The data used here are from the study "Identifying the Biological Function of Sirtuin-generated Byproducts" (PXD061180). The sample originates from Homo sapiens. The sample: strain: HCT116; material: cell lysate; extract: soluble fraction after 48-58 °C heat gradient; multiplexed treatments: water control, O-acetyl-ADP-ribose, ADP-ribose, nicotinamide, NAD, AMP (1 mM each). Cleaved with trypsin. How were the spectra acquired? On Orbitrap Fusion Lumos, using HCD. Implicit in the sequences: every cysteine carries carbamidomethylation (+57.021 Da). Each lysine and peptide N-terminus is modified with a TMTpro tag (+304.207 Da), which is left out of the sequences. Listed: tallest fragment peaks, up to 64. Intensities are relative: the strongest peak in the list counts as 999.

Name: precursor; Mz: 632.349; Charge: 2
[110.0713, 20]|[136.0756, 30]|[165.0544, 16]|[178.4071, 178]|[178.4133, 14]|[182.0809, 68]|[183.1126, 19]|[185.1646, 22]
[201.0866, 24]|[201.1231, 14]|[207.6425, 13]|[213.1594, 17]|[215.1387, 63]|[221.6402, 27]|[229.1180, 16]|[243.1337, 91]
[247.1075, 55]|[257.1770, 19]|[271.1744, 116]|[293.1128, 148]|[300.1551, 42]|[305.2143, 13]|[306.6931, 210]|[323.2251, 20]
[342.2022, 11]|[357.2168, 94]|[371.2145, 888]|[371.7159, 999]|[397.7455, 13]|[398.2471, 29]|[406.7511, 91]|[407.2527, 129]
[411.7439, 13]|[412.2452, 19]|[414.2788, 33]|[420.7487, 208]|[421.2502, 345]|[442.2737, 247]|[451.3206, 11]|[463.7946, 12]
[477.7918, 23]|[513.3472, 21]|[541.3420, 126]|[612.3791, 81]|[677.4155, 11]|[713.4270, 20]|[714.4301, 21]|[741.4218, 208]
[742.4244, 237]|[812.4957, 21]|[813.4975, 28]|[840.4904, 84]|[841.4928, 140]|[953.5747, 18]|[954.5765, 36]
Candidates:
1. HVAEVLEY (99%)
Modified residues: only the fixed ones | Backbone bonds with an ion: 7 of 7 | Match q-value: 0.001 | Taxon: Homo sapiens | Termini: one end was not made by the enzyme | Stretches of unproven order: none
Labelled peaks: 110.0713 is immonium H, 136.0756 is immonium Y, 182.0809 is y1, 185.1646 is internal-VL-CO, 201.0866 is internal-AE, 201.1231 is internal-EV-CO, 213.1594 is internal-VL, 215.1387 is internal-LE-CO, 229.1180 is internal-EV, 243.1337 is internal-LE, 293.1128 is y2-H2O, 300.1551 is internal-VAE, 305.2143 is tag ion, 342.2022 is internal-EVL, 371.2145 is b4^2, 411.7439 is b5-H2O^2, 414.2788 is a1, 420.7487 is b5^2, 442.2737 is b1, 513.3472 is a2, 541.3420 is b2, 612.3791 is b3, 713.4270 is a4, 741.4218 is b4, 812.4957 is a5, 840.4904 is b5, 953.5747 is b6